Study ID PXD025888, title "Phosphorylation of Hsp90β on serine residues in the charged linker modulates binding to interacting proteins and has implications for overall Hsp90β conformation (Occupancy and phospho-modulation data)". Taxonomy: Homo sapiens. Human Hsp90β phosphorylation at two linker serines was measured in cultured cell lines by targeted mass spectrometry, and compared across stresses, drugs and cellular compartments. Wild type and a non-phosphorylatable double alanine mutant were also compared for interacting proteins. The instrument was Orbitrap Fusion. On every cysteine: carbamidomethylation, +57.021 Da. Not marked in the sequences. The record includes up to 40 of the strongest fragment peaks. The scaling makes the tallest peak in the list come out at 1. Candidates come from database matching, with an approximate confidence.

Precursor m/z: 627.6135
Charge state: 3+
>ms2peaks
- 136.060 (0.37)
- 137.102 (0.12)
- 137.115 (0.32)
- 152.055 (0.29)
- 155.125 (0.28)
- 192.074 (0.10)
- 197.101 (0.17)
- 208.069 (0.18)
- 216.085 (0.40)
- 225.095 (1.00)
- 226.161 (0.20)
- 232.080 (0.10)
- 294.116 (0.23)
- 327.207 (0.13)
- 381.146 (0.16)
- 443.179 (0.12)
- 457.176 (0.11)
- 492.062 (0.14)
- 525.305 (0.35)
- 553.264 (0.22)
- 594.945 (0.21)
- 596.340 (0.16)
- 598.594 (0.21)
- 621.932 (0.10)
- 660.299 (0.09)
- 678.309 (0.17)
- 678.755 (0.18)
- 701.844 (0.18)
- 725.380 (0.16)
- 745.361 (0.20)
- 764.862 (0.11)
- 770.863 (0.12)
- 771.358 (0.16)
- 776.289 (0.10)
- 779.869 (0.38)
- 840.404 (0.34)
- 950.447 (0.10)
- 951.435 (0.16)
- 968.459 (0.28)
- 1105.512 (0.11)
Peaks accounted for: 155.13 -> y1, 226.16 -> y2, 327.21 -> y3, 525.31 -> y5, 596.34 -> y6, 725.38 -> y7, 840.40 -> y8, 968.46 -> y9, 1105.51 -> y10, 553.26 -> y10(2+), 701.84 -> y13(2+), 745.36 -> y14(2+), 598.59 -> y16(3+), 225.10 -> b2, 776.29 -> b7, 457.18 -> b8(2+), 678.76 -> b12(2+), 137.12 -> y1-18, 950.45 -> y9-18, 951.44 -> y9-17, 779.87 -> y15-98(2+), 294.12 -> b3-98, 381.15 -> b4-98, 678.31 -> b7-98, 197.10 -> a2, 594.95 -> precursor-98(3+), 621.93 -> precursor-17(3+)
Best candidate: SHS[Phospho]SPSLHQDEAPTTAK[Label:13C(6)15N(2)]
Conf.: medium
Lower-ranked matches: SHSS[Phospho]PSLHQDEAPTTAK[Label:13C(6)15N(2)] (very low)
Localization is not certain.
Source protein: PH and SEC7 domain-containing protein 4 (PSD4, Q8NDX1); Protein positions: 1017-1033; Protein's organism: Homo sapiens; Observed mass: 1879.819 Da